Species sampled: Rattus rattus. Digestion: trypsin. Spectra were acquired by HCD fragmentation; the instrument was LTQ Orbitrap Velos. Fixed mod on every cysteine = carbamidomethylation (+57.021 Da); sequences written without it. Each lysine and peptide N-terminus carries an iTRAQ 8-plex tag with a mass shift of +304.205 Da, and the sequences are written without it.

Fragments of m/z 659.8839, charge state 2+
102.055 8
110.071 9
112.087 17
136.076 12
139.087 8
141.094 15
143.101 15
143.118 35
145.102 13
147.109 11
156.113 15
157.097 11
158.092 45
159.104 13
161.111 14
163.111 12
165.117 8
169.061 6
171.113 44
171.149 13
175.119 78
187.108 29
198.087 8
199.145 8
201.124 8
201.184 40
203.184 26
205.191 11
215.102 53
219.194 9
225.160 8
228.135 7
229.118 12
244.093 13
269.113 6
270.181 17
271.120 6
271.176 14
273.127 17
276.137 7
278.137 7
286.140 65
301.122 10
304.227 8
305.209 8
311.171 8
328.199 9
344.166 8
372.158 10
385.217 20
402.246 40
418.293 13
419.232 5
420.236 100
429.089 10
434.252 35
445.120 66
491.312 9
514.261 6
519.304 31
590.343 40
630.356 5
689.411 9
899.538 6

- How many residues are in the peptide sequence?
  A total of 10 residues.

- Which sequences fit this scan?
  DVAVVEGGLR
How sure: confident, 99%

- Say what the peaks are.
  y1 (175.119), y4 (402.246), y6 (630.356), y9 (899.538), b1 (420.236), b2 (519.304), b3 (590.343), b4 (689.411), y1-NH3 (158.092), y2-NH3 (271.176), y3-NH3 (328.199), y4-NH3 (385.217), y5-NH3 (514.261), a2 (491.312), internal GGL (228.135), internal EGG (244.093), internal VAV (270.181), internal VEG (286.140), imm. E (102.055), imm. R-NH3 (112.087), intact tag (305.209)

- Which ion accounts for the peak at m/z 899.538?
  Ion y9 is the peak at m/z 899.538: the last 9 residues (VAVVEGGLR), charge 1+.